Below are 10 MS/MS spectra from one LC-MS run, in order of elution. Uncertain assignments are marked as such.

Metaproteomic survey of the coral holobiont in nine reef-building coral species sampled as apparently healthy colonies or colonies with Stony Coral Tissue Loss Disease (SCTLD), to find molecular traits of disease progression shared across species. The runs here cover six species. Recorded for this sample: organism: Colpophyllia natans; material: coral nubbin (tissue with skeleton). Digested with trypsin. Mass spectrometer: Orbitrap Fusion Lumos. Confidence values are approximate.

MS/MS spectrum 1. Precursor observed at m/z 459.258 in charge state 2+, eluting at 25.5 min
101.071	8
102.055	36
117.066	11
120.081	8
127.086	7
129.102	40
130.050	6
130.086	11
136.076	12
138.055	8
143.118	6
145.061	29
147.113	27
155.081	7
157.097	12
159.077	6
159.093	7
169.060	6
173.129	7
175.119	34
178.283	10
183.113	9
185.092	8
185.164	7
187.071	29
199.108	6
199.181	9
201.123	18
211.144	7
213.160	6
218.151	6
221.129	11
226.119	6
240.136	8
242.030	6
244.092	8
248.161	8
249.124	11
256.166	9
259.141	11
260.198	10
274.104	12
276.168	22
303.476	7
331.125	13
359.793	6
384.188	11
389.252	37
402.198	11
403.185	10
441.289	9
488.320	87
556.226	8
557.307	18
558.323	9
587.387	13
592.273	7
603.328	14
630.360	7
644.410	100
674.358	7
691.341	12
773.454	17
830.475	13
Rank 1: SGEGVVITR
Conf.: 99%
Elemental formula: C38H68N12O14
Order not shown by the fragments: none
Peaks accounted for: Imm-E = 102.055 | a2 = 117.066 | internal GV-CO = 129.102 | b2 = 145.061 | internal GV = 157.097 | internal GE-CO = 159.077 | internal GE-H2O = 169.060 | y1 = 175.119 | internal VI-CO = 185.164 | internal GE = 187.071 | internal VI = 213.160 | internal GEG = 244.092 | internal GVV = 256.166 | y2-NH3 = 259.141 | b3 = 274.104 | y2 = 276.168 | b4 = 331.125 | y3 = 389.252 | y4 = 488.320 | y5 = 587.387 | y6 = 644.410 | y7 = 773.454 | y8 = 830.475

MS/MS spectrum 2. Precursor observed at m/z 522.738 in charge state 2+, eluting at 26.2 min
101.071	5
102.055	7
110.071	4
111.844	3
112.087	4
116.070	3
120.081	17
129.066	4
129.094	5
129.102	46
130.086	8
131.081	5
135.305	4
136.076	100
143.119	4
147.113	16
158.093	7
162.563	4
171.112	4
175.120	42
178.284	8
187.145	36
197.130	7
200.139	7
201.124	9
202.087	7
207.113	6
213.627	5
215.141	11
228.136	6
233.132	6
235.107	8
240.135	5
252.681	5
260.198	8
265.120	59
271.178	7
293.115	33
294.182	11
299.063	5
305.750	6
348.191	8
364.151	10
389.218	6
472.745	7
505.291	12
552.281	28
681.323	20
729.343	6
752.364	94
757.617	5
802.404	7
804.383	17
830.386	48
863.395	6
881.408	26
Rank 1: YEAEYVDR
Conf.: 95%
Elemental formula: C46H65N11O17
Order not shown by the fragments: V6-D7
Peaks accounted for: Imm-E = 102.055 | Imm-R-NH3 = 112.087 | Imm-Y = 136.076 | y1-NH3 = 158.093 | y1 = 175.120 | a2 = 265.120 | b2 = 293.115 | b3 = 364.151 | y3 = 389.218 | y4 = 552.281 | y5 = 681.323 | y6 = 752.364 | y7-H2O = 863.395 | y7 = 881.408

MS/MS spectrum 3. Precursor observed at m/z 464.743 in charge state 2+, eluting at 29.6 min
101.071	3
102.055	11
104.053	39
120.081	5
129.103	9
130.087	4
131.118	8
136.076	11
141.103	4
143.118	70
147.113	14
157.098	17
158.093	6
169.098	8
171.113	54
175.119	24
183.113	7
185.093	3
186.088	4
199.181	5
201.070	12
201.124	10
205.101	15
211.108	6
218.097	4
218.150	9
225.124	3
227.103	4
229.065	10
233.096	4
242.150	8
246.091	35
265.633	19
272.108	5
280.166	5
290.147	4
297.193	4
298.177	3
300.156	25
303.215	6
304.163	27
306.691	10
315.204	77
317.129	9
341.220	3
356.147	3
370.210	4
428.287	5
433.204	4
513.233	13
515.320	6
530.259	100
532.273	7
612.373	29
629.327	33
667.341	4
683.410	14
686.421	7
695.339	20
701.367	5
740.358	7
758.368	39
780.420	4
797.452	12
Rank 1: GLEVPEER
Conf.: 90%
Elemental formula: C39H65N11O15
Order not shown by the fragments: G1-L2
Peaks accounted for: Imm-E = 102.055 | a2 = 143.118 | y1-NH3 = 158.093 | b2 = 171.113 | y1 = 175.119 | internal PE = 227.103 | y4^2 = 265.633 | b3 = 300.156 | y2 = 304.163 | internal PEE = 356.147 | y3 = 433.204 | y4-NH3 = 513.233 | y4 = 530.259 | y5 = 629.327 | y6-H2O = 740.358 | y6 = 758.368

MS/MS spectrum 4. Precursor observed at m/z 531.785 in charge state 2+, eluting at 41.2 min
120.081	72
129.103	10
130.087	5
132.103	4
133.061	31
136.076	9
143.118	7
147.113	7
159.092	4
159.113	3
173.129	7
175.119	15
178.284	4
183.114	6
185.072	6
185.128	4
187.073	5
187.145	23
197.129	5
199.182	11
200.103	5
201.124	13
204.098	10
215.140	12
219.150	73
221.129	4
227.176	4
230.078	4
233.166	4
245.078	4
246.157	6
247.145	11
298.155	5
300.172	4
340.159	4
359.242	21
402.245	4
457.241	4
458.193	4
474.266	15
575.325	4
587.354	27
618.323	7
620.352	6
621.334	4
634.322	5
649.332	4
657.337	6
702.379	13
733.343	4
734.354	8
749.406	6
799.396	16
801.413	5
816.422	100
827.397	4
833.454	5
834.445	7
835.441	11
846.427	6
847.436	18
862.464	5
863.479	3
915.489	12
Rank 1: FVNDLDIAR
Conf.: 99%
Elemental formula: C47H75N13O15
Order not shown by the fragments: none
Peaks accounted for: Imm-F = 120.081 | y1 = 175.119 | internal IA = 185.128 | a2 = 219.150 | internal ND = 230.078 | y2 = 246.157 | b2 = 247.145 | y3 = 359.242 | y4-NH3 = 457.241 | y4 = 474.266 | y5 = 587.354 | y6 = 702.379 | b7-H2O = 799.396 | y7 = 816.422 | y8 = 915.489

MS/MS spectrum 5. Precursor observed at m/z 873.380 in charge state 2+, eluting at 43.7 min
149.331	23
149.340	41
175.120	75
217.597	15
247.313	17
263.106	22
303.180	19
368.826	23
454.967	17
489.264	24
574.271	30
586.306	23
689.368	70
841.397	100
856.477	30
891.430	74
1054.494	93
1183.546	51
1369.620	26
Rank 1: FDNWEYSDSGIEQR
Conf.: 99%
Elemental formula: C76H104N20O28
Order not shown by the fragments: F1-D2, S7-D8, S9-E12
Peaks accounted for: y1 = 175.120 | b2 = 263.106 | y2 = 303.180 | y6 = 689.368 | y8 = 891.430 | y9 = 1054.494 | y10 = 1183.546 | y11 = 1369.620

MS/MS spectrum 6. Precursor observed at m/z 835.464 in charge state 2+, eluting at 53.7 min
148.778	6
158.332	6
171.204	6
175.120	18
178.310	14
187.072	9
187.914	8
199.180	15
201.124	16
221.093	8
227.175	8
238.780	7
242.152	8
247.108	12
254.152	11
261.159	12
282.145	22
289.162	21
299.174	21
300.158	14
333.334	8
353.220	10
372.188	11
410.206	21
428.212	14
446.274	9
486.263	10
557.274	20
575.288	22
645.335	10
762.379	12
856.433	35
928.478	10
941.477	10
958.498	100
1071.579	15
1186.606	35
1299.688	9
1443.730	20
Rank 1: ILGSIDLPVSNDAVTR
Conf.: 99%
Elemental formula: C72H124N20O25
Order not shown by the fragments: G3-S4, P8-V9, S10-D12, A13-T15
Peaks accounted for: y1 = 175.120 | internal DA = 187.072 | a2 = 199.180 | internal SI = 201.124 | b2 = 227.175 | b4-H2O = 353.220 | y4 = 446.274 | y7 = 762.379 | y9-NH3 = 941.477 | y9 = 958.498 | y10 = 1071.579 | y11 = 1186.606 | y12 = 1299.688 | y14 = 1443.730

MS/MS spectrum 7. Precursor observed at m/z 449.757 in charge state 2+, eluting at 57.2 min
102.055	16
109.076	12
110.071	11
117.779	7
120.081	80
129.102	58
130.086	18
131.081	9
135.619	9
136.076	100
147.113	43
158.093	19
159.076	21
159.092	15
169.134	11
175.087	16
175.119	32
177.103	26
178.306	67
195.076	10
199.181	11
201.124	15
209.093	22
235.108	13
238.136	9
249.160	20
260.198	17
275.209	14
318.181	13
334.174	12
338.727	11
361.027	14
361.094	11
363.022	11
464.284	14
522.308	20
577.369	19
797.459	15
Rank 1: TGYLGFIK
Conf.: 95%
Elemental formula: C44H67N9O11
Order not shown by the fragments: G5-F6
Peaks accounted for: Imm-F = 120.081 | y1-H2O = 129.102 | y1-NH3 = 130.086 | a2 = 131.081 | Imm-Y = 136.076 | y1 = 147.113 | b2 = 159.076 | y2 = 260.198 | internal LGF = 318.181 | internal GYL = 334.174 | y4 = 464.284 | y5 = 577.369 | y7 = 797.459

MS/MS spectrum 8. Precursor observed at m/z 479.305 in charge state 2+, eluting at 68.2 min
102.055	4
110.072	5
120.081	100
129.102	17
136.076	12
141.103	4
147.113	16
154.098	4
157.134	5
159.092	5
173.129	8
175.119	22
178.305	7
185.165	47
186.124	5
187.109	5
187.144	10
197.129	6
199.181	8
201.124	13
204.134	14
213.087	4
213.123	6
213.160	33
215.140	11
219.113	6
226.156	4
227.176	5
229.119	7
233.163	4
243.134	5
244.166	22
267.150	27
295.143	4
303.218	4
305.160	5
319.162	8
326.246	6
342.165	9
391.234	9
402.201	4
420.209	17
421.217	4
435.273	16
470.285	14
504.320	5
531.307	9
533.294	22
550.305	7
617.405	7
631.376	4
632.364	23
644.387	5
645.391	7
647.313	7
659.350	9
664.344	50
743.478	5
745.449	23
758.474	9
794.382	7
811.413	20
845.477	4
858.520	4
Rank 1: VLIVITDGK
Conf.: 50%
Could also be: VLLVITDGK (prob. 50%)
The sequence fits with Ile and with Leu.
Peaks accounted for, assuming the first: y1-H2O = 129.102 | y1 = 147.113 | a2 = 185.165 | y2-H2O = 186.124 | y2-NH3 = 187.109 | y2 = 204.134 | b2 = 213.160 | y5^2 = 267.150 | y3 = 319.162 | b3 = 326.246 | y4-H2O = 402.201 | y4 = 420.209 | y5 = 533.294 | y6 = 632.364 | y7 = 745.449 | y8 = 858.520

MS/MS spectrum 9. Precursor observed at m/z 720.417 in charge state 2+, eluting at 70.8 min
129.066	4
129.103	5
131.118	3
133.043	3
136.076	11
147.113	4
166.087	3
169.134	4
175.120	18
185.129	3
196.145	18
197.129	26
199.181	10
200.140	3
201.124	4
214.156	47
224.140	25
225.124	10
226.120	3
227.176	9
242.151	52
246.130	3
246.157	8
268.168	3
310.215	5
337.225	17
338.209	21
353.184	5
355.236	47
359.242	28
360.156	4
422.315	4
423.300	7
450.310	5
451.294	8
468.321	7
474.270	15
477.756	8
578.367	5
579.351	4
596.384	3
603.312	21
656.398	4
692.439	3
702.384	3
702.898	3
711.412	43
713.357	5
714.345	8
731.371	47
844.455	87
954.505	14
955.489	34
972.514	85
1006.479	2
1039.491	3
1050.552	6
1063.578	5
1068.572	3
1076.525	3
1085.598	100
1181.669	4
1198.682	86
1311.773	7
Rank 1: QILLQEEARLAR
Conf.: 60%
Could also be: IQLLQEEARLAR (prob. 10%)
Two adjacent residues could be the other way round.
Peaks accounted for, assuming the first: y1 = 175.120 | internal LA = 185.129 | internal IL-CO = 199.181 | a2 = 214.156 | b2-H2O = 224.140 | b2-NH3 = 225.124 | internal IL = 227.176 | b2 = 242.151 | y2 = 246.157 | b3-H2O = 337.225 | b3-NH3 = 338.209 | b3 = 355.236 | y3 = 359.242 | b4-H2O = 450.310 | b4-NH3 = 451.294 | b4 = 468.321 | y8-H2O^2 = 477.756 | b5-H2O = 578.367 | b5-NH3 = 579.351 | b5 = 596.384 | y11^2 = 656.398 | precursor-H2O^2 = 711.412 | y7 = 844.455 | y8-H2O = 954.505 | y8-NH3 = 955.489 | y8 = 972.514 | b9-H2O = 1063.578 | y9-NH3 = 1068.572 | y9 = 1085.598 | y10-NH3 = 1181.669 | y10 = 1198.682 | y11 = 1311.773

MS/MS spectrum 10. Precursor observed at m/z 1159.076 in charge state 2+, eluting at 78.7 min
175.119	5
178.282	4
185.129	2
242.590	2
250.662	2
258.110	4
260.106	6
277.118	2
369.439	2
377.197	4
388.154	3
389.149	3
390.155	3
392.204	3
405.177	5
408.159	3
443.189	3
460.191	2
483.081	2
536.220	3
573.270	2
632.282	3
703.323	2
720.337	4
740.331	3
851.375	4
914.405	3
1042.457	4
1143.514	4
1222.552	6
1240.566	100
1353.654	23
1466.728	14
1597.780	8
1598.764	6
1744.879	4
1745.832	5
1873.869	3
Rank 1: none found